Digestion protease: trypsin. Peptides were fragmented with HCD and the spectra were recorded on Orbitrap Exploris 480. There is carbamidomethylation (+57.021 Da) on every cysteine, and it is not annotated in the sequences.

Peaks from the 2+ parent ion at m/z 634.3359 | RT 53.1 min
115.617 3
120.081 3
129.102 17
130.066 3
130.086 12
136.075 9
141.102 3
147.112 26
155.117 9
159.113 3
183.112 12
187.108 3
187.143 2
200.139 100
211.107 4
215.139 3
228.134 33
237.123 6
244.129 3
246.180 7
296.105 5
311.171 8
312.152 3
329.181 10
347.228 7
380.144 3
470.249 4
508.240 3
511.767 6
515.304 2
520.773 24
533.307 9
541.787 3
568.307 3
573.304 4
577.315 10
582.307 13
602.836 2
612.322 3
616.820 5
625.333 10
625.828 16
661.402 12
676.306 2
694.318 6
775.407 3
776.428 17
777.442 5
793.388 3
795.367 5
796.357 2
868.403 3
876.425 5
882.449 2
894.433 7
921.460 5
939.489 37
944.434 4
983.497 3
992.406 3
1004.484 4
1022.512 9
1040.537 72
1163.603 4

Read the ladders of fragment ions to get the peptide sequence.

Charge 2+ and m/z 634.3359 put the neutral mass of the precursor at 1266.657 Da.

y series | from C-terminus | start H2O + H+ (19.018):
y1 147.112: +128.094 = K
y2 246.180: +99.068 = V
y3 347.228: +101.048 = T
y4 533.307: +186.079 = W
y5 661.402: +128.095 = K
y6 776.428: +115.026 = D
y7 939.489: +163.061 = Y
y8 1040.537: +101.048 = T
MH+ minus the last y ion: 227.13 = maybe A + R, or L/I + N, or Q + V; order not shown

We read the b series from the N-terminus, starting from a proton (1.007):
b2 228.134: +227.127 = maybe A + R, or L/I + N, or Q + V; order not shown
b3 329.181: +101.047 = T

Reading, N- to C-terminus: [227.127 Da]TYDKWTVK (unresolved stretches are given as masses).

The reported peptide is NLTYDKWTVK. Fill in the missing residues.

227.127 Da is NL, whose residues add up to 227.127.
Whole peptide: calculated 1266.661 Da, measured 1266.657.

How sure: confident, 99%
Marked peaks: y1+ at 147.112; y2+ at 246.180; y3+ at 347.228; y4+ at 533.307; y5+ at 661.402; y6+ at 776.428; y7+ at 939.489; y7++ at 470.249; y8+ at 1040.537; y8++ at 520.773; y9++ at 577.315; b2+ at 228.134; b3+ at 329.181; y1-H2O+ at 129.102; y1-NH3+ at 130.086; y8-H2O++ at 511.767; y9-H2O++ at 568.307; b2-NH3+ at 211.107; b3-H2O+ at 311.171; b3-NH3+ at 312.152; b8-H2O+ at 1004.484; a2+ at 200.139; prec-H2O++ at 625.333; prec-NH3++ at 625.828; internal LT-CO at 187.143; internal LT at 215.139; internal DK at 244.129; internal TYD at 380.144; internal TYDK at 508.240; immonium Y at 136.075